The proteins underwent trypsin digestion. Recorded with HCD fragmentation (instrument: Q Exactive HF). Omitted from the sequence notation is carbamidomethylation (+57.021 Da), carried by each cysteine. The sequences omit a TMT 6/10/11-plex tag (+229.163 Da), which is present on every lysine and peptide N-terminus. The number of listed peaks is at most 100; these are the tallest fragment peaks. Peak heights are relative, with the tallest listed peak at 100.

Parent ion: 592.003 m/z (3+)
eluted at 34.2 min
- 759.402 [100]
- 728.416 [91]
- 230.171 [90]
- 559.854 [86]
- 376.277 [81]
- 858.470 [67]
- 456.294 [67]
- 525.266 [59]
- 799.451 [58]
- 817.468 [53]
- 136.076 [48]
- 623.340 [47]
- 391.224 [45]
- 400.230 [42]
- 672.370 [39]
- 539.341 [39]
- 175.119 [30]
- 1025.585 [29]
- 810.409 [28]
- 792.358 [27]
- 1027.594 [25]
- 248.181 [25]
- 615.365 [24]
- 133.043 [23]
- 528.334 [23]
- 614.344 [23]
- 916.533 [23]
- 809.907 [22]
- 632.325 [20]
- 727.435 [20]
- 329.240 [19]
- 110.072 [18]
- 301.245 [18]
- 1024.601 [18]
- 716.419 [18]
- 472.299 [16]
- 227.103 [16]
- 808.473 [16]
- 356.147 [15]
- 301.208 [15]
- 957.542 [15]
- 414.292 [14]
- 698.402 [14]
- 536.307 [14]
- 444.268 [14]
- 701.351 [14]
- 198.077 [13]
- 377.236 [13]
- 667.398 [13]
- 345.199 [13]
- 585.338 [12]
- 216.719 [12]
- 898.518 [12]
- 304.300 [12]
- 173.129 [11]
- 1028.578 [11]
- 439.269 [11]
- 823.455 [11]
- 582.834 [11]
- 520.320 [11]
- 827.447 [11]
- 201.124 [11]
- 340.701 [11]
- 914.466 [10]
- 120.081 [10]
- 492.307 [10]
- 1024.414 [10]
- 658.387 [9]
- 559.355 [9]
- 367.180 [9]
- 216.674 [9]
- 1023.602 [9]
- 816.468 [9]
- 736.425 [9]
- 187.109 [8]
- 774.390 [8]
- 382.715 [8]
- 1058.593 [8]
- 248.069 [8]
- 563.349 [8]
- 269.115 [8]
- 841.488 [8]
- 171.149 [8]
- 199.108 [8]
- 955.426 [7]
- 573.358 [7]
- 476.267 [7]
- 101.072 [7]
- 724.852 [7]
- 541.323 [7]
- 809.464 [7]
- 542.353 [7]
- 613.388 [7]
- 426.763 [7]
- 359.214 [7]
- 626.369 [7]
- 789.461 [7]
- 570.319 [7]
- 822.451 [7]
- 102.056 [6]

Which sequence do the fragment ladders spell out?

From precursor m/z 592.003 and charge 3+, the neutral mass comes to 1772.987 Da.

y ladder, starting at 19.018 for water plus a proton, read from the C-terminus:
y1 175.119: +156.101 = R
y ion 456.294: +281.175 = a gap that this step does not resolve
y ion 585.338: +129.044 = E
y ion 672.370: +87.032 = S
y ion 759.402: +87.032 = S
y ion 858.470: +99.068 = V
y ion 957.542: +99.072 = V
y ion 1058.593: +101.051 = T
Last y ion to whole peptide (MH+): 715.40 = a gap that this step does not resolve

b ladder, read from the N-terminal end, beginning with a proton (1.007):
b1 301.208: +300.201 = A with the terminal +229.16
b2 414.292: +113.084 = L/I
b3 528.334: +114.042 = N
b4 615.365: +87.031 = S
b5 716.419: +101.054 = T
b6 817.468: +101.049 = T
b7 916.533: +99.065 = V

Sequence with mass gaps: ALNSTTVVSSE[gap 281.175]R. L is written for L/I.

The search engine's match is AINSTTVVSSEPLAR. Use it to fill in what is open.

281.175: PLA, 281.174 by calculation
Calculated mass 1772.984 Da; observed 1772.987 Da.

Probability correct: 99%
Peak annotations: 759.402 y7, 230.171 intact tag, 858.470 y8, 456.294 y4, 799.451 b6-H2O, 817.468 b6, 672.370 y6, 175.119 y1, 615.365 b4, 528.334 b3, 916.533 b7, 716.419 b5, 301.208 b1, 957.542 y9, 414.292 b2, 698.402 b5-H2O, 585.338 y5, 898.518 b7-H2O, 439.269 y4-NH3, 1058.593 y10, 102.056 imm. E